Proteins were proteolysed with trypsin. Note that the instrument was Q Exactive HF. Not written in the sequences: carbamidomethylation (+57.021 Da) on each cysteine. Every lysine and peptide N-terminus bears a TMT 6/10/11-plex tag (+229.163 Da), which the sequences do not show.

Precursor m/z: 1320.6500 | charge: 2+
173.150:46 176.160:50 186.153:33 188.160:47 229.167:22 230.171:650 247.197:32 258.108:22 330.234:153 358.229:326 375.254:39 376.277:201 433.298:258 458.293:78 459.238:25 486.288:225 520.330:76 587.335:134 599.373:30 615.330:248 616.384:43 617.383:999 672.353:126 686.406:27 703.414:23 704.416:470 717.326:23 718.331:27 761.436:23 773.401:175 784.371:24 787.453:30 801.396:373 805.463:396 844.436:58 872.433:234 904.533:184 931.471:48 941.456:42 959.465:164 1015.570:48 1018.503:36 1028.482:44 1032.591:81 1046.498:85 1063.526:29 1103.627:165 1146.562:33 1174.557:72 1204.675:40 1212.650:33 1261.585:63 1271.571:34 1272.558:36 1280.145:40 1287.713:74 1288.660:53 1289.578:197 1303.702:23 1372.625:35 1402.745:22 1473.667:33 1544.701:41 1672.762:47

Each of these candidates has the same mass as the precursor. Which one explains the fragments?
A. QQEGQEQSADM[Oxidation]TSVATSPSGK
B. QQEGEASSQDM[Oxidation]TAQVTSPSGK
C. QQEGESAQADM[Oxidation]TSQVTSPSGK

B - QQEGEASSQDM[Oxidation]TAQVTSPSGK.

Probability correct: 99%
Annotation: 376.277 is y1+, 433.298 is y2+, 520.330 is y3+, 617.383 is y4+, 704.416 is y5+, 805.463 is y6+, 904.533 is y7+, 1032.591 is y8+, 1103.627 is y9+, 1204.675 is y10+, 358.229 is b1+, 486.288 is b2+, 615.330 is b3+, 672.353 is b4+, 801.396 is b5+, 872.433 is b6+, 959.465 is b7+, 1046.498 is b8+, 1174.557 is b9+, 1289.578 is b10+, 599.373 is y4-H2O+, 686.406 is y5-H2O+, 787.453 is y6-H2O+, 1015.570 is y8-NH3+, 1287.713 is y11-CH4SO+, 1402.745 is y12-CH4SO+, 784.371 is b5-NH3+, 941.456 is b7-H2O+, 1028.482 is b8-H2O+, 1271.571 is b10-H2O+, 1272.558 is b10-NH3+, 1372.625 is b11-CH4SO+, 1473.667 is b12-CH4SO+, 1544.701 is b13-CH4SO+, 1672.762 is b14-CH4SO+, 330.234 is a1+, 458.293 is a2+, 587.335 is a3+, 773.401 is a5+, 844.436 is a6+, 931.471 is a7+, 1018.503 is a8+, 1146.562 is a9+, 1261.585 is a10+, 258.108 is internal QE, 230.171 is tag ion